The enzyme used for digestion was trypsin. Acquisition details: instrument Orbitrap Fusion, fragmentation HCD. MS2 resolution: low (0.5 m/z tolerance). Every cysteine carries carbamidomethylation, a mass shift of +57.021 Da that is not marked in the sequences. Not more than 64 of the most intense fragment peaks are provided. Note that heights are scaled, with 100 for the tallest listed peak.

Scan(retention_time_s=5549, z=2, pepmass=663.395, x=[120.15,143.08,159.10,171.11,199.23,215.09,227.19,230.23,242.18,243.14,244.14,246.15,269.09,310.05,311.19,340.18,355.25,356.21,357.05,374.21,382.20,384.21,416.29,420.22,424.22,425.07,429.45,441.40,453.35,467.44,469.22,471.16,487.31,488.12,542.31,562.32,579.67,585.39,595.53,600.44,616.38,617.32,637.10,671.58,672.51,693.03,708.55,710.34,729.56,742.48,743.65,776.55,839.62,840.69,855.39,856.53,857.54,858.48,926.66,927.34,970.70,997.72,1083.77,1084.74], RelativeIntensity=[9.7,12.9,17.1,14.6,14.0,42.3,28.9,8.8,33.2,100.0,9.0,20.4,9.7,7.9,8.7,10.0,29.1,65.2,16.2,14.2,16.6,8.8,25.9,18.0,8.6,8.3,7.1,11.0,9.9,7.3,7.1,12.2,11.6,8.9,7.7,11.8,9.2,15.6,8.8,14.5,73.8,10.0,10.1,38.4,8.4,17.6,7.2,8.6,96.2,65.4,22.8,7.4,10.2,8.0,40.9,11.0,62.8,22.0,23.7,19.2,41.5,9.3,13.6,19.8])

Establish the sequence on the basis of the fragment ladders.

The neutral mass calculated from the precursor m/z 663.395 and charge 2+ is 1324.775 Da.

y ladder from the C-terminus, baseline water + proton = 19.018:
y2 246.15: +227.13 = possibly A + R, or K/Q + V, or L/I + N
y3 374.21: +128.06 = K/Q
y4 487.31: +113.10 = L/I
y5 600.44: +113.13 = L/I
y6 671.58: +71.14 = A
y7 742.48: +70.90 = A
y8 855.39: +112.91 = L/I
y9 926.66: +71.27 = A
y10 997.72: +71.06 = A
y11 1084.74: +87.02 = S
Step from the final y ion to the whole peptide (MH+): 241.04 = possibly K/Q + L/I

b series read N-terminus first; origin at a proton (1.007):
b2 171.11: +170.10 = possibly A + V, or G + L/I
b3 242.18: +71.07 = A
b 471.16: +228.98 = possibly D + N, or K/Q + T
b 839.62: +368.46 = a gap (residues unknown)

Combined: <gap 170.10>ASAALAALL(K/Q)<gap 227.13>. These steps give only the mass of each gap. Any L could be I.

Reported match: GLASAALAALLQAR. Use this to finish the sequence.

The gap of 170.10 is GL, calculated 170.106.
The gap of 227.13 is AR, calculated 227.138.
The whole peptide comes to 1324.783 Da, against 1324.775 measured.

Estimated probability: 90%
Explained peaks:
742.48  y7
356.21  y3-H2O
855.39  y8
671.58  y6
242.18  b3
926.66  y9
743.65  y7 isotope
246.15  y2
1084.74  y11
382.20  b5-H2O
357.05  y3-H2O isotope
171.11  b2
600.44  y5
374.21  y3
143.08  a2
471.16  b6
487.31  y4
856.53  y8 isotope
839.62  b10
453.35  b6-H2O
997.72  y10
311.19  b4-H2O
672.51  y6 isotope
708.55  b9-H2O
469.22  y4-H2O